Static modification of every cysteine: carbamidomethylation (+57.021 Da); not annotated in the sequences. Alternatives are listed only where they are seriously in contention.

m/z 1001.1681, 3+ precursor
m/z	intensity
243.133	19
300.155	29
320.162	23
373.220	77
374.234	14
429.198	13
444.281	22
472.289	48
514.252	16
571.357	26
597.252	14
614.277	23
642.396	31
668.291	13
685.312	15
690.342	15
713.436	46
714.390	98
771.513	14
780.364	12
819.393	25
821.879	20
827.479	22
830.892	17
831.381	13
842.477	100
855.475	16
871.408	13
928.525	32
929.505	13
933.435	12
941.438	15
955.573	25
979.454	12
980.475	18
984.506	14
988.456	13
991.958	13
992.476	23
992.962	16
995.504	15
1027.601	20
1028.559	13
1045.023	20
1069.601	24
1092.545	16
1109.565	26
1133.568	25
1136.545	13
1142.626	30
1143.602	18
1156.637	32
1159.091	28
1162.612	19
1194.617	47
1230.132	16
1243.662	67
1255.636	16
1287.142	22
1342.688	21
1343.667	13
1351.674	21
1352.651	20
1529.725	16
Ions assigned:
* 714.390 = y7
* 827.479 = y8
* 928.525 = y9
* 1027.601 = y10
* 1142.626 = y11
* 1045.023 = y19 2+
* 1109.565 = y20 2+
* 1159.091 = y21 2+
* 1194.617 = y22 2+
* 1230.132 = y23 2+
* 1287.142 = y24 2+
* 1351.674 = y25 2+
* 300.155 = b3
* 429.198 = b4
* 614.277 = b6
* 685.312 = b7
* 1162.612 = y22-CH4SO 2+
* 1342.688 = y25-H2O 2+
* 597.252 = b6-NH3
* 668.291 = b7-NH3
* 979.454 = b18-NH3 2+
* 995.504 = precursor-NH3 3+
ID: DALENAAVEAEM[Oxidation]EKDKVDVTLPGIQSGR (90%)
Elemental formula: C125H209N35O48S
Monoisotopic mass: 3000.4710 Da
Precursor error: +3.8 ppm
Bonds covered: 12 of 27
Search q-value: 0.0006
Organism: Ectocarpus siliculosus
Measured neutral mass: 3000.482 Da
Residues the ladder does not order: D1-L3, A10-V17, P22-R28

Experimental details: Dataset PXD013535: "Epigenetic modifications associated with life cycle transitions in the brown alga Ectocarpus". The biological material was derived from Ectocarpus siliculosus. Recorded for this sample: strain: Ec32; material: histones from isolated nuclei; extract: acid-extracted histones, SDS-PAGE gel band, protease digest. For digestion, trypsin was used. For these measurements the instrument was Q Exactive HF-X and fragmentation was done by HCD.